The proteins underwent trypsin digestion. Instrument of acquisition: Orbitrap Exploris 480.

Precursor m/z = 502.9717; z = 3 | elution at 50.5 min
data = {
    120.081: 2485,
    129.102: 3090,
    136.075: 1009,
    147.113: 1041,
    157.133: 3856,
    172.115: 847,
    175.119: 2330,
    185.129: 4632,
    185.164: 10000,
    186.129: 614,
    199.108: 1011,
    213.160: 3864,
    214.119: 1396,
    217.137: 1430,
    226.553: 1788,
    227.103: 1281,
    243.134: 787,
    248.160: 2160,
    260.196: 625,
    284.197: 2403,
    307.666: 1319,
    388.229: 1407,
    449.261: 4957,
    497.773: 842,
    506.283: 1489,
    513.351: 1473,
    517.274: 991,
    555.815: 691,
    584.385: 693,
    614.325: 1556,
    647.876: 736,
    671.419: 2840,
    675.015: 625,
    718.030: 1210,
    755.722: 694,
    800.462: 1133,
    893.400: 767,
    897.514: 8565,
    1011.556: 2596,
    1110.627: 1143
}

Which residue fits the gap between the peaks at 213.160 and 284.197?
A difference of 71.037 is observed; it matches alanine (A), residue mass 71.037.

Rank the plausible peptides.
VIAIVNPESAPLKR (0.99)

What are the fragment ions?
m/z 157.133: internal IA-CO
m/z 175.119: y1
m/z 185.129: internal IA
m/z 185.164: a2
m/z 199.108: internal PE-CO
m/z 213.160: b2
m/z 214.119: internal VN
m/z 227.103: internal PE
m/z 284.197: b3
m/z 449.261: y8(2+)
m/z 497.773: y9-NH3(2+)
m/z 506.283: y9(2+)
m/z 513.351: y4
m/z 555.815: y10(2+)
m/z 584.385: y5
m/z 647.876: y12(2+)
m/z 671.419: y6
m/z 800.462: y7
m/z 897.514: y8
m/z 1011.556: y9
m/z 1110.627: y10
Likely interfering peptide: KMLEEFDPEAAAR (3+, m/z 502.91): y4 388.229, y5 517.274, y6 614.325, b7 893.400